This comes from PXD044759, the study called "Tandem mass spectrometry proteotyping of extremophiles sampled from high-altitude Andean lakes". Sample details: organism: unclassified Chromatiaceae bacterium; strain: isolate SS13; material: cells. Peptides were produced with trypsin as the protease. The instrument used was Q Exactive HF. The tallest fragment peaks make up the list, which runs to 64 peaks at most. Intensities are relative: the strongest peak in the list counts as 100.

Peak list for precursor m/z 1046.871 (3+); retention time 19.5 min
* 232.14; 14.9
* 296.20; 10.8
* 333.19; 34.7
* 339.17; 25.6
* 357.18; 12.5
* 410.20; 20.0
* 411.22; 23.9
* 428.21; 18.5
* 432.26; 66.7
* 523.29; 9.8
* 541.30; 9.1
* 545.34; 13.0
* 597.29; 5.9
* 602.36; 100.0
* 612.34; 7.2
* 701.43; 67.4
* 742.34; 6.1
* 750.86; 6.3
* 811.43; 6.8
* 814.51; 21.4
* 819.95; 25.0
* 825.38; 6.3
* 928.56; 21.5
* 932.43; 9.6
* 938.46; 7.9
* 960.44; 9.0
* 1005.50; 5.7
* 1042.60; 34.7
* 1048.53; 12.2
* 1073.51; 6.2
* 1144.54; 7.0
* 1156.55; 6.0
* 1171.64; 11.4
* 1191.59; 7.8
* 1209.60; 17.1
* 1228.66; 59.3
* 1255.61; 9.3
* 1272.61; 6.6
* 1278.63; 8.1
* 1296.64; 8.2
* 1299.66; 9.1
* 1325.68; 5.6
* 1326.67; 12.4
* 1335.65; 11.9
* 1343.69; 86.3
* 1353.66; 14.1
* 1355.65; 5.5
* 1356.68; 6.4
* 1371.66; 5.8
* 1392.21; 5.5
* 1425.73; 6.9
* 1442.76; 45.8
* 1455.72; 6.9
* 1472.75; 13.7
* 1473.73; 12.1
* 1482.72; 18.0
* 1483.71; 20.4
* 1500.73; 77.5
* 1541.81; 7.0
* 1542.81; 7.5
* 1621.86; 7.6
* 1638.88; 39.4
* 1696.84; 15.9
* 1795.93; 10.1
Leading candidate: EVQQLAAQHGFSGFPVVDADNNLVGIVTGR
Confidence: 99%
Alternatives: none in contention
PTMs: none; Elemental formula: C138H216N40O44; Intensity explained: 81%; Bond coverage: 19 of 29; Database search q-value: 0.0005; Stretches of unproven order: E1-Q3, Q4-H9, G10-F11, A19-D20, G29-R30
Identified fragments:
232.14,y(2)
296.20,int(PVV)
333.19,y(3)
339.17,b(3)-H2O
357.18,b(3)
411.22,int(PVVD)
432.26,y(4)
545.34,y(5)
597.29,int(PVVDAD)
602.36,y(6)
701.43,y(7)
750.86,b(14)^2+
811.43,y(16)-NH3^2+
814.51,y(8)
819.95,y(16)^2+
928.56,y(9)
1005.50,b(9)
1042.60,y(10)
1191.59,b(11)-H2O
1209.60,b(11)
1228.66,y(12)
1278.63,b(12)-H2O
1296.64,b(12)
1325.68,y(13)-H2O
1326.67,y(13)-NH3
1335.65,b(13)-H2O
1343.69,y(13)
1353.66,b(13)
1425.73,y(14)-NH3
1442.76,y(14)
1473.73,b(29)-H2O^2+
1483.71,b(14)-NH3
1500.73,b(14)
1541.81,y(15)
1542.81,y(15) 13C
1621.86,y(16)-NH3
1638.88,y(16)
1696.84,b(16)
1795.93,b(17)